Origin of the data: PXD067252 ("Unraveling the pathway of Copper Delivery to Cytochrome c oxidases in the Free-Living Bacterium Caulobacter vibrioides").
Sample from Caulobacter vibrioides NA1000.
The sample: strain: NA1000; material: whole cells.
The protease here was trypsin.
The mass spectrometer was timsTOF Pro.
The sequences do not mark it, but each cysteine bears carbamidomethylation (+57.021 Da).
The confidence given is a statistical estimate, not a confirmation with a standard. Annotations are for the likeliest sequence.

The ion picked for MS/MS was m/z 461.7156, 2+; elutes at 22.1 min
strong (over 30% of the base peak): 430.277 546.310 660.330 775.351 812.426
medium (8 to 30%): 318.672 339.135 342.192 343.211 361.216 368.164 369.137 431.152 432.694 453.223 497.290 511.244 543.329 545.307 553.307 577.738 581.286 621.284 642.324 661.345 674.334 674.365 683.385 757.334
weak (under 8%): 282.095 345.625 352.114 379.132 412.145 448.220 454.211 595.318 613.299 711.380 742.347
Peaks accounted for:
y6: 660.330
y7: 775.351
y4: 430.277
y5: 545.307
y7-H2O: 757.334
y6-H2O: 642.324
Possible peptides:
* FDDDGVVR	0.99
PTMs: none
Elemental formula: C39H59N11O15
Monoisotopic mass: 921.4192 Da
Error: -2.8 ppm
Explained intensity: 44%
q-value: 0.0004
Protein match: histidine kinase (CCNA_03436, A0A0H3CBK8)
Residues: 165-172
Order taken from the database: G5-R8